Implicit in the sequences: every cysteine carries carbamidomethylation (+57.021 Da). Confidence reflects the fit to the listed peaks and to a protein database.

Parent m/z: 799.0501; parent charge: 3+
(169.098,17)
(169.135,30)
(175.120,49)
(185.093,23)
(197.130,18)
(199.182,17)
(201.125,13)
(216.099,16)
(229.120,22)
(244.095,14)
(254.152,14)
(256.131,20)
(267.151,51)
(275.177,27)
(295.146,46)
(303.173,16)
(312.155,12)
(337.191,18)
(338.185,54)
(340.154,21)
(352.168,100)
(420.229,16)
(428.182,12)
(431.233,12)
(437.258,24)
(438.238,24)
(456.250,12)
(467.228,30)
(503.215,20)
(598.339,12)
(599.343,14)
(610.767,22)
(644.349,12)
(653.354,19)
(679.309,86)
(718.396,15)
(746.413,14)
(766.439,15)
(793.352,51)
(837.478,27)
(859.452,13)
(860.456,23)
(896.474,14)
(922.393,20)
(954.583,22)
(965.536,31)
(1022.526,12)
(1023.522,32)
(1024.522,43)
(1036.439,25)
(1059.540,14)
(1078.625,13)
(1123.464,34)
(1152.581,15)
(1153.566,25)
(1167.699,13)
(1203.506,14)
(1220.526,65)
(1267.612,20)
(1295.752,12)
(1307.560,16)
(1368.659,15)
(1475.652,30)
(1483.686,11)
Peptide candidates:
- FFGLPVGTTPASPSNENPDEYR: 99%
Mods: none
Formula: C107H155N27O36
Theoretical neutral mass: 2394.1128 Da
Precursor mass error: +6.5 ppm
Intensity explained: 58%
Bonds covered: 14 of 21
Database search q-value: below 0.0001
Taxon: Bombyx mori
Observed mass: 2394.128 Da
Marked peaks: 169.098: int. PA; 169.135: int. PV-CO; 175.120: y1; 185.093: int. SP; 197.130: int. PV; 216.099: int. NE-CO; 244.095: int. NE; 254.152: int. PVG; 256.131: int. PAS; 267.151: a2; 295.146: b2; 338.185: y2; 340.154: y5^2; 352.168: b3; 428.182: int. PSNE; 456.250: int. PVGTT; 467.228: y3; 610.767: y10^2; 679.309: y5; 718.396: b7; 793.352: y6; 922.393: y7; 1036.439: y8; 1123.464: y9; 1203.506: y10-NH3; 1220.526: y10; 1307.560: y11; 1475.652: y13

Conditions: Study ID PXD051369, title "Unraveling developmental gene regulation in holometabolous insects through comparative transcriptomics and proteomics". Organism of origin: Bombyx mori. Conditions of this sample: material: whole animal; time: egg, freshly laid (white); stage: egg. Peptides were produced with trypsin as the protease. The fragmentation method was HCD, and the measurements were made on Orbitrap Exploris 480.